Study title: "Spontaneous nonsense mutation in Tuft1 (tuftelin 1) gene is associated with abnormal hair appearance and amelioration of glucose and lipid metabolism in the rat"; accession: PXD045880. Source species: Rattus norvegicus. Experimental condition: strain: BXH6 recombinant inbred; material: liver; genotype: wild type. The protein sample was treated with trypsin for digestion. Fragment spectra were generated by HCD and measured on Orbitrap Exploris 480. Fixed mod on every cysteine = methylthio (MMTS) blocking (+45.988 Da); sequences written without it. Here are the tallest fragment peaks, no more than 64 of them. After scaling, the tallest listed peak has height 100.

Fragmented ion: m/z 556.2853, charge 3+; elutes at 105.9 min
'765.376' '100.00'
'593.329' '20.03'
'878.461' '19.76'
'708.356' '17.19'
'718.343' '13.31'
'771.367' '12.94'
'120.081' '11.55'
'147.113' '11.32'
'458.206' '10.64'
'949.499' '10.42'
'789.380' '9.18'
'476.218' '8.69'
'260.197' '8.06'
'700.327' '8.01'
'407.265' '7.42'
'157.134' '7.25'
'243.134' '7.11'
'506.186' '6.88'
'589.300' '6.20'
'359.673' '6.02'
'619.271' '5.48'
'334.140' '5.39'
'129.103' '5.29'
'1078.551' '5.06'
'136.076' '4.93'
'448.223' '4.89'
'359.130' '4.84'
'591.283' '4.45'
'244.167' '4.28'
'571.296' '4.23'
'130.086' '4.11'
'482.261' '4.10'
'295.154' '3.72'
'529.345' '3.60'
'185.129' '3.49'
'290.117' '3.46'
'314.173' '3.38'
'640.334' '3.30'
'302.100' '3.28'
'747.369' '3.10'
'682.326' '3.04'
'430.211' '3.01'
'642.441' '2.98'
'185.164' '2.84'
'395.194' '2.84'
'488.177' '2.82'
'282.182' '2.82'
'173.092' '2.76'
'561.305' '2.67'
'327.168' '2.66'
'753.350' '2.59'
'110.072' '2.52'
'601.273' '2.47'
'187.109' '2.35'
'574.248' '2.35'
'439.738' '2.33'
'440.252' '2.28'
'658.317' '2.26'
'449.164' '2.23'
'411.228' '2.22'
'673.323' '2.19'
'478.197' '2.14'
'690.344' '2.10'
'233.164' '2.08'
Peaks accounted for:
147.11  y(1)
260.20  y(2)
407.27  y(3)
593.33  y(5)
708.36  y(6)
765.38  y(7)
878.46  y(8)
439.74  y(8) 2+
949.50  y(9)
290.12  b(3)
476.22  b(5)
589.30  b(6)
718.34  b(7)
789.38  b(8)
129.10  y(1)-H2O
130.09  y(1)-NH3
690.34  y(6)-H2O
747.37  y(7)-H2O
458.21  b(5)-H2O
571.30  b(6)-H2O
700.33  b(7)-H2O
771.37  b(8)-H2O
448.22  a(5)
561.31  a(6)
157.13  internal-AL-CO
185.13  internal-AL
187.11  internal-SV
243.13  internal-LE
302.10  internal-DGE
314.17  internal-LEA
334.14  internal-GEF
449.16  internal-DGEF
120.08  immonium F
Shortlist:
* MGTSVLEALGDGEFIK | near certain
Chemical formula: C73H119N17O25S
Protein match: Phosphoenolpyruvate carboxykinase, cytosolic [GTP] (Pck1, P07379)
Protein positions: 176-191
Species: Rattus norvegicus
Observed mass: 1665.834 Da